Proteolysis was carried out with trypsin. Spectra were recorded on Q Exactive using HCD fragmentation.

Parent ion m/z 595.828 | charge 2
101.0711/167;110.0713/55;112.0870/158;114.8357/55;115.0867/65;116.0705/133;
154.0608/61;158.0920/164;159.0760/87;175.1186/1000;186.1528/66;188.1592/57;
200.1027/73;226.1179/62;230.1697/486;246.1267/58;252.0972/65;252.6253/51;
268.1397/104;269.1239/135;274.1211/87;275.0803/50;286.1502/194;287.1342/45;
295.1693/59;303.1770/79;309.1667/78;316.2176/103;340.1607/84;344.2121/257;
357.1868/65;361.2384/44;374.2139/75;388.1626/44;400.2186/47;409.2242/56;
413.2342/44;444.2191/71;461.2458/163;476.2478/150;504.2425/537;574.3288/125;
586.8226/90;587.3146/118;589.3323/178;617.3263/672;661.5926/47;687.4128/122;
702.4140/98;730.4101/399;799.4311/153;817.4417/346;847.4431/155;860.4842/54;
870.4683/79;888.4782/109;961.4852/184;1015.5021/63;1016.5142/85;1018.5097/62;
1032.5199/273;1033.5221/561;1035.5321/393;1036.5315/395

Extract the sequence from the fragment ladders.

The precursor m/z of 595.828 at charge 2+ translates to a neutral mass of 1189.641 Da.

From the C-terminus, the y series, with water plus one proton (19.018) as its origin:
y1 175.1186: +156.1008 = R
y2 303.1770: +128.0584 = Q
y3 374.2139: +71.0369 = A
y4 461.2458: +87.0319 = S
y5 574.3288: +113.0830 = L/I
y6 687.4128: +113.0840 = L/I
y7 847.4431: +160.0303 = C(+57.02)
MH+ - last y ion: 343.21 = N with the terminal +229.16

We read the b series from the N-terminus, starting from a proton (1.007):
b1 344.2121: +343.2048 = N with the terminal +229.16
b2 504.2425: +160.0304 = C(+57.02)
b3 617.3263: +113.0838 = L/I
b4 730.4101: +113.0838 = L/I
b5 817.4417: +87.0316 = S
b6 888.4782: +71.0365 = A
Step from the last b ion to MH+ less water: 284.16 = a gap (could be Q + R, in either order)

This spectrum was matched to [TMT6plex]-NC[Carbamidomethyl]LISAQR, which has a computed mass of 1189.644 Da. The mass differences alone cannot distinguish L from I.

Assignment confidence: confident, 99%
Peak identities: 175.1186 y1, 303.1770 y2, 374.2139 y3, 461.2458 y4, 574.3288 y5, 687.4128 y6, 847.4431 y7, 344.2121 b1, 504.2425 b2, 617.3263 b3, 730.4101 b4, 817.4417 b5, 888.4782 b6, 158.0920 y1-NH3, 286.1502 y2-NH3, 357.1868 y3-NH3, 444.2191 y4-NH3, 799.4311 b5-H2O, 870.4683 b6-H2O, 316.2176 a1, 476.2478 a2, 589.3323 a3, 702.4140 a4, 860.4842 a6, 586.8226 precursor-H2O++, 587.3146 precursor-NH3++, 159.0760 int. SA, 200.1027 int. AQ, 246.1267 int. C[Carbamidomethyl]L-CO, 269.1239 int. SAQ-H2O, 274.1211 int. C[Carbamidomethyl]L, 287.1342 int. SAQ, 400.2186 int. ISAQ, 101.0711 immonium Q, 112.0870 immonium R-NH3, 230.1697 tag ion